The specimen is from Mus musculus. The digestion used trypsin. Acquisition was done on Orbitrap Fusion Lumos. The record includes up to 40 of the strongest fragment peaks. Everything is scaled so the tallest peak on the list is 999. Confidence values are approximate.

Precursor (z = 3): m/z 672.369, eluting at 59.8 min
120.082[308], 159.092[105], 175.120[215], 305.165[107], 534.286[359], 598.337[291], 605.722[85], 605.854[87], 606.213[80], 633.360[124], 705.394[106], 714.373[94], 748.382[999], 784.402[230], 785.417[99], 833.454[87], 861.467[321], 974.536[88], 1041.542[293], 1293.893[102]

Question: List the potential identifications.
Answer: [+304.2071]-DNVDLLGSLADLYFR
Conf.: 99%
Other possibilities: n/a

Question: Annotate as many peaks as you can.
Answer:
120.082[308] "imm(F)", 159.092[105] "unknown", 175.120[215] "y1", 305.165[107] "y2-NH3", 534.286[359] "b2", 598.337[291] "y4", 605.722[85] "unknown", 605.854[87] "unknown", 606.213[80] "unknown", 633.360[124] "b3", 705.394[106] "unknown", 714.373[94] "unknown", 748.382[999] "b4", 784.402[230] "y6", 785.417[99] "unknown", 833.454[87] "unknown", 861.467[321] "b5", 974.536[88] "unknown", 1041.542[293] "y9", 1293.893[102] "unknown"